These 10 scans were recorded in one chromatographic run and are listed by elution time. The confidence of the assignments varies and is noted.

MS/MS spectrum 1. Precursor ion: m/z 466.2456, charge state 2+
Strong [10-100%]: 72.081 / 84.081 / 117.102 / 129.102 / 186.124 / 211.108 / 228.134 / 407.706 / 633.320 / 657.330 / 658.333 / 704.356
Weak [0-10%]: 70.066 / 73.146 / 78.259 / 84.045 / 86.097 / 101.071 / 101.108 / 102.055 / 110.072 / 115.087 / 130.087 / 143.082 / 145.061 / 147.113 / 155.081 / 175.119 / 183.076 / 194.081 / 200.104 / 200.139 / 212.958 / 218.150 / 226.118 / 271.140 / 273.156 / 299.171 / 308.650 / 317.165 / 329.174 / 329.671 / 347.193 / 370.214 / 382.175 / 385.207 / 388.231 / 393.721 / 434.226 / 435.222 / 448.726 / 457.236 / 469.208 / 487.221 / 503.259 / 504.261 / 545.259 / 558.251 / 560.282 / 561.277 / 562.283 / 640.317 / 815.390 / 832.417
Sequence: VQAAQSEAK
Conf.: very high, 99%
Backbone bonds with an ion: 8 of 8
Protein match: MICOS complex subunit MIC60 (IMMT, F1MXX0)
Fragment matches: immonium V = 72.081, immonium E-18 = 84.045, immonium K-17 = 84.081, immonium Q = 101.071, immonium K = 101.108, immonium E = 102.055, internal AA-28 = 115.087, y1-18 = 129.102, y1-17 = 130.087, internal AA = 143.082, y1 = 147.113, internal QA = 200.104, a2 = 200.139, b2-17 = 211.108, y2 = 218.150, b2 = 228.134, internal QAA = 271.140, b3 = 299.171, y6-17^2+ = 308.650, y6^2+ = 317.165, y3 = 347.193, b4 = 370.214, y8-18^2+ = 407.706, y4 = 434.226, prec-18^2+ = 457.236, y5-17 = 545.259, y5 = 562.283, y6 = 633.320, y7 = 704.356, y8-17 = 815.390, y8 = 832.417

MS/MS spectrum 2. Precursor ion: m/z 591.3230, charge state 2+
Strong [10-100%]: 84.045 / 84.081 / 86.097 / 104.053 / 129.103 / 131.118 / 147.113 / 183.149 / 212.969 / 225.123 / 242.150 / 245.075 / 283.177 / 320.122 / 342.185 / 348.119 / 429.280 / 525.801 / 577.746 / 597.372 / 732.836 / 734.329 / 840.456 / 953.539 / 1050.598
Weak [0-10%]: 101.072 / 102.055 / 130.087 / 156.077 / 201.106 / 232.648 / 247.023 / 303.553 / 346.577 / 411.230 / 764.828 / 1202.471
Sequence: MPINEPAPGKK
Conf.: very high, 99%
Backbone bonds with an ion: 6 of 10
Protein match: 4-hydroxyphenylpyruvate dioxygenase (HPD, Q5EA20)
Fragment matches: immonium E-18 = 84.045, immonium K-17 = 84.081, immonium L/I = 86.097, immonium E = 102.055, immonium M = 104.053, y1-18 = 129.103, y1-17 = 130.087, y1 = 147.113, a2 = 201.106, y5-17^2+ = 242.150, internal PGK = 283.177, b3 = 342.185, y4 = 429.280, y10^2+ = 525.801, y6 = 597.372, y8 = 840.456, y9 = 953.539, y10 = 1050.598

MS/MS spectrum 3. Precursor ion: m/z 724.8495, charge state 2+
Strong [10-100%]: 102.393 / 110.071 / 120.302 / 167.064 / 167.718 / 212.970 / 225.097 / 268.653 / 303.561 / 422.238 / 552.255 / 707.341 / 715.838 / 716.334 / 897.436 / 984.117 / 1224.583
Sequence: HSVNNPYSQFQK
Conf.: high, 90%
Backbone bonds with an ion: 3 of 11
Protein match: Sterol carrier protein 2 (SCP2, P07857)
Fragment matches: immonium H = 110.071, b2 = 225.097, y3 = 422.238, b5 = 552.255, prec-18^2+ = 715.838, prec-17^2+ = 716.334, y7 = 897.436, y10 = 1224.583

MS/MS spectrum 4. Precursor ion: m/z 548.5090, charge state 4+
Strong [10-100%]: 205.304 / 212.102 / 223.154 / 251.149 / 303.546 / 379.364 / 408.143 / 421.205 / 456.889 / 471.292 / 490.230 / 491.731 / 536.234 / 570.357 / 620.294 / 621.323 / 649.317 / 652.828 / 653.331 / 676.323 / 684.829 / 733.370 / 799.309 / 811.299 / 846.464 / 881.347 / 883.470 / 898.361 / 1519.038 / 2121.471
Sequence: KYEDIC[+71.0371]PSTHNM[+15.9949]DVPNIK
Conf.: high, 90%
Backbone bonds with an ion: 6 of 17
Fragment matches: internal PN = 212.102, b3 = 421.205, y12^3+ = 456.889, y4 = 471.292, b4 = 536.234, y5 = 570.357, a5 = 621.323, b5 = 649.317, y12-64^2+ = 652.828, y12-64^2+ iso1 = 653.331, y12-17^2+ = 676.323, y12^2+ = 684.829

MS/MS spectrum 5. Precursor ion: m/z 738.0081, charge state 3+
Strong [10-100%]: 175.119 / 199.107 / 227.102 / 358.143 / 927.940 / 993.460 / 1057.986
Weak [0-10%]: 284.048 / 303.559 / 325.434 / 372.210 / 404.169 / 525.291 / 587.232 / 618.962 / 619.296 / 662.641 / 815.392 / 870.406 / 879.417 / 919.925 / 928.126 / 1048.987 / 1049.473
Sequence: PEMPENMEQEEVNIPNRR
Conf.: high, 90%
Backbone bonds with an ion: 5 of 17
Protein match: Methionine adenosyltransferase 2 subunit beta (MAT2B, A0AAA9T2W6)
Fragment matches: y1 = 175.119, a2 = 199.107, b2 = 227.102, b3 = 358.143, y4-17 = 525.291, y15^3+ = 618.962, y15^3+ iso1 = 619.296, y16^3+ = 662.641, y14-18^2+ = 870.406, y14^2+ = 879.417, y15^2+ = 927.940, y16^2+ = 993.460, y17-17^2+ = 1049.473, y17^2+ = 1057.986

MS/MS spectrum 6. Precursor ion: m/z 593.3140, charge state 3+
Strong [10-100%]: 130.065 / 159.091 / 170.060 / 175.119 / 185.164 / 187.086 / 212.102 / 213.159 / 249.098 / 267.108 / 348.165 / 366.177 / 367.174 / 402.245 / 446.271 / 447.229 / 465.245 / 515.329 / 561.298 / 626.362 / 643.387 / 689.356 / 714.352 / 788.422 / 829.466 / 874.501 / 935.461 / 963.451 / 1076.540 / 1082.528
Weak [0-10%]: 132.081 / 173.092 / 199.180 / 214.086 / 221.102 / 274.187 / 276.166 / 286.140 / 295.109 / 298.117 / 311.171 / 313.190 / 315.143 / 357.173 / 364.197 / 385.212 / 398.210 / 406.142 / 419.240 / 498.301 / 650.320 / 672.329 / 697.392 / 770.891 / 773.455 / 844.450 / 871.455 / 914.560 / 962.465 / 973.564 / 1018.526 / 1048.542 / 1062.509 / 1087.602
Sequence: IVGDLAQFM[+15.9949]VQNGLTR
Conf.: high, 90%
Backbone bonds with an ion: 8 of 15
Protein match: Pyruvate carboxylase, mitochondrial (PC, Q29RK2)
Fragment matches: y1 = 175.119, a2 = 185.164, b2 = 213.159, y2 = 276.166, b4 = 385.212, y4 = 446.271, b5 = 498.301, b7 = 697.392, b8 = 844.450

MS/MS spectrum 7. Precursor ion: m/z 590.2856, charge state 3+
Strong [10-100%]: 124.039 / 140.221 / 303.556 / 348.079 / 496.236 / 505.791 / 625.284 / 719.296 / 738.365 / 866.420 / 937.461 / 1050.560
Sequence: GM[+15.9949]SIDQALAQLEFSDK
Conf.: high, 90%
Backbone bonds with an ion: 6 of 15
Protein match: Large ribosomal subunit protein uL22m (MRPL22, Q3SZX5)
Fragment matches: y4 = 496.236, y5 = 625.284, b7 = 719.296, y6 = 738.365, y7 = 866.420, y8 = 937.461, y9 = 1050.560

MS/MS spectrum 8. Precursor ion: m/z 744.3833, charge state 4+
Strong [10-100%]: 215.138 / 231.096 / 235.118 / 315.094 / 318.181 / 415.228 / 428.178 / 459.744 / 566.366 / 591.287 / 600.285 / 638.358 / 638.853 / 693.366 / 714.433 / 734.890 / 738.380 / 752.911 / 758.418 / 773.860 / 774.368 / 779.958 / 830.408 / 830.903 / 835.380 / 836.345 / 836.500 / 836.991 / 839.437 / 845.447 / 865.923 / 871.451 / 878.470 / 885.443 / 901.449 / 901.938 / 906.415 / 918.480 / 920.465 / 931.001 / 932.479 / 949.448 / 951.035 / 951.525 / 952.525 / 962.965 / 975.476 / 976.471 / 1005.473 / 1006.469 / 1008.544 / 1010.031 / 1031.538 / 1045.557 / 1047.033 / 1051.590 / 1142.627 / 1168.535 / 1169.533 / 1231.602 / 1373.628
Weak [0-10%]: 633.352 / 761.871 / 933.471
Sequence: GEWIKPGAIVIDC[+71.0371]GINYVTDDTKPNGK
Conf.: low, 60%
Fragment matches: y3 = 318.181, y4 = 415.228, b6-18 = 693.366, b8 = 839.437, b9 = 952.525, y9 = 975.476, y9 iso1 = 976.471, b10 = 1051.590

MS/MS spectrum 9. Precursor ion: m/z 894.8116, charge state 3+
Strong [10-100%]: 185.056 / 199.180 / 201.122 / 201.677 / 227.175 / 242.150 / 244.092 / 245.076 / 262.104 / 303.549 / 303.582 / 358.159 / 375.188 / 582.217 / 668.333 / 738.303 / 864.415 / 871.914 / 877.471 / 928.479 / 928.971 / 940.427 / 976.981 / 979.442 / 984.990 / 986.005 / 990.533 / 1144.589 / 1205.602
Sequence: IITYSGELLLQGVHDDVDIILLQD
Conf.: high, 90%
Backbone bonds with an ion: 6 of 23
Fragment matches: a2 = 199.180, b2 = 227.175, internal LQ = 242.150, y2-18 = 244.092, y2-17 = 245.076, y2 = 262.104, y3-17 = 358.159, y3 = 375.188, b8 = 877.471, b18^2+ = 984.990, b9 = 990.533

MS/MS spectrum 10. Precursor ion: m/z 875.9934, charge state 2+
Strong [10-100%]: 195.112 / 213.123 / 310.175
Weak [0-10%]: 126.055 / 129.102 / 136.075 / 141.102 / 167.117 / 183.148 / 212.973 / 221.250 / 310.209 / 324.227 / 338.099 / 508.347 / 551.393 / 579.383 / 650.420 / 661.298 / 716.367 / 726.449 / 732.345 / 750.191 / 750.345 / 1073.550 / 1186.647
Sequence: FALTMDLAPLLLAAPPP
Conf.: high, 90%
Backbone bonds with an ion: 4 of 16
Fragment matches: y2-18 = 195.112, y2 = 213.123, y3 = 310.175, internal PLL = 324.227, internal PLLLA = 508.347, internal PLLLAA = 579.383, b6-18 = 661.298, b10 = 1073.550, b11 = 1186.647

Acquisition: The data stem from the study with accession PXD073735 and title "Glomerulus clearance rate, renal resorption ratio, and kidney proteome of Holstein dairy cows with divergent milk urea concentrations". Sampled organism(s): Bos taurus. Recorded for this sample: strain: German Holstein; material: kidney cortex and medulla; medium: total mixed ration, 15% crude protein. Proteolytic enzyme: trypsin. The instrument used was Q Exactive HF.